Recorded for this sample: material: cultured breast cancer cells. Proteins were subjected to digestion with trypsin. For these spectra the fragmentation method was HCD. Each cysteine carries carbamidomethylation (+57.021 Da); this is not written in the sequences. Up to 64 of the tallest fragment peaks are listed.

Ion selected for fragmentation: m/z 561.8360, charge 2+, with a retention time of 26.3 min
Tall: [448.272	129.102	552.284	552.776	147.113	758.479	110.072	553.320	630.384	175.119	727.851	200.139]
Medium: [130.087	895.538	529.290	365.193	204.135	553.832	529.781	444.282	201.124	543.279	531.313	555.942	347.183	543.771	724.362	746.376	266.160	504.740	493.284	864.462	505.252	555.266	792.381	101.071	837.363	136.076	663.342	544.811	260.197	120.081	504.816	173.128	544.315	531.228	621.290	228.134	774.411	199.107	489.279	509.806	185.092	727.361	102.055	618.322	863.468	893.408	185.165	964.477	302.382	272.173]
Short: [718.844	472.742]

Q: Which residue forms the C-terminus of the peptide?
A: K (lysine).

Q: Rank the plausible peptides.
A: NLHKVSPSLK
Estimated confidence: confident, 99%

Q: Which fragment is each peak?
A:
147.113  y1 +K
260.197  y2 +L
444.282  y4 +PS
531.313  y5 +S
266.160  y5++
630.384  y6 +V
758.479  y7 +K
895.538  y8 +H
448.272  y8++
504.816  y9++ +L
228.134  b2 +NL
365.193  b3 +H
493.284  b4 +K
863.468  b8
129.102  y1-H2O
130.087  y1-NH3
347.183  b3-H2O
200.139  a2
553.320  parent-NH3++
173.128  int(SL-CO)
185.092  int(SP)
201.124  int(SL)
110.072  imm. H

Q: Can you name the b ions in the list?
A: b2, b3, b4 and b8.

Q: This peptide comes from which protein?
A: Serine/threonine-protein kinase PAK 4 (PAK4, O96013), residues 537 to 546.

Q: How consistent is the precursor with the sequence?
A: Error +1.6 ppm vs. calculated m/z 561.8351.